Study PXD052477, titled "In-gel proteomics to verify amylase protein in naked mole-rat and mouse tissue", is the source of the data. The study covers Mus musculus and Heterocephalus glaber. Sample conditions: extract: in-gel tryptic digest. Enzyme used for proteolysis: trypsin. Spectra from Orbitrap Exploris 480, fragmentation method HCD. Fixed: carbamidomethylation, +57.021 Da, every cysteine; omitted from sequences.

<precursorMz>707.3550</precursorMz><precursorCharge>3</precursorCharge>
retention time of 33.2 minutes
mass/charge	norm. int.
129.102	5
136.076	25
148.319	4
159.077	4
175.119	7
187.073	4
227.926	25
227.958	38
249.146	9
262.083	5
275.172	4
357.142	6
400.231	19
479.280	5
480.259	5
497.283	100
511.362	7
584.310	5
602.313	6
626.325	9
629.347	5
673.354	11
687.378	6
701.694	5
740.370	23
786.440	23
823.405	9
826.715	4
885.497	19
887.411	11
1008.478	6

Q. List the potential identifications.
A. {"DATSKVALVYGQM(ox)NEPPGAR": "near certain, 99%"}

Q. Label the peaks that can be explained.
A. imm(Y) = 136.076; a2 = 159.077; y1 = 175.119; b2 = 187.073; y5++ = 249.146; b4-H2O = 357.142; y4 = 400.231; y5-NH3 = 480.259; y5 = 497.283; b6-H2O = 584.310; b6 = 602.313; y6 = 626.325; b7 = 673.354; y7 = 740.370; b8 = 786.440; y8-CH4SO = 823.405; b9 = 885.497; y8 = 887.411